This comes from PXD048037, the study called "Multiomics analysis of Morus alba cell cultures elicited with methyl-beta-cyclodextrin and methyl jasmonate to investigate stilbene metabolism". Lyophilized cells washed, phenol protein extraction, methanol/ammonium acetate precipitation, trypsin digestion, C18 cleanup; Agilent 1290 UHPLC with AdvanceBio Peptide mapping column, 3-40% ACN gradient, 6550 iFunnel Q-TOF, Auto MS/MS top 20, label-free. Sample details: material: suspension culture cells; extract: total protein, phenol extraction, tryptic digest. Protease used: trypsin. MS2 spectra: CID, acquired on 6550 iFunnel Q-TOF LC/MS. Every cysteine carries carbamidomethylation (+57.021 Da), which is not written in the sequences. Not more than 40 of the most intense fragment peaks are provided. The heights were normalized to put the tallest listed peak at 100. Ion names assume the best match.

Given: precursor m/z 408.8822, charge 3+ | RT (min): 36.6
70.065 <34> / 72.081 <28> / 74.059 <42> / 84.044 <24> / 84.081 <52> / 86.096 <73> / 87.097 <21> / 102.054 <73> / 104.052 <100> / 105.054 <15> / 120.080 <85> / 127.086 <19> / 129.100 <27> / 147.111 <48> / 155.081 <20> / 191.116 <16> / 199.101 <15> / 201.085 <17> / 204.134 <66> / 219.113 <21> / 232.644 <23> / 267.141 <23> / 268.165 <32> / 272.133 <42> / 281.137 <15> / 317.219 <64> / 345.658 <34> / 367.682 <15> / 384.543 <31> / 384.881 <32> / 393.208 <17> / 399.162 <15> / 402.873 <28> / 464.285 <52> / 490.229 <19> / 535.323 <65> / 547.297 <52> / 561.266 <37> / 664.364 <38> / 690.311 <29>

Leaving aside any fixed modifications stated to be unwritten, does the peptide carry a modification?
None.

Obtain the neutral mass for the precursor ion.
The expression (m/z − 1.00728) × 3 evaluates to 1223.625 Da.

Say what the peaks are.
147.111	y1 +K
74.059	y1²⁺
204.134	y2 +G
317.219	y3 +L
464.285	y4 +F
232.644	y4²⁺
535.323	y5 +A
268.165	y5²⁺
664.364	y6 +E
547.297	y10²⁺
490.229	b4
561.266	b5 +A
281.137	b5²⁺
690.311	b6 +E
345.658	b6²⁺
129.100	y1-H2O
272.133	b5-H2O²⁺
402.873	precursor-H2O³⁺
191.116	int AF-CO
201.085	int AE
219.113	int AF
84.044	immonium E-H2O
84.081	immonium K-NH3
86.096	immonium L/I
102.054	immonium E
104.052	immonium M
120.080	immonium F
105.054	immonium M M+1

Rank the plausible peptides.
MKETAEAFLGK (99%)

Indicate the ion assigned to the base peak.
Assignment for m/z 104.052: immonium M, i.e. the immonium ion of methionine.

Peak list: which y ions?
y1, y2, y3, y4, y5, y6 and y10.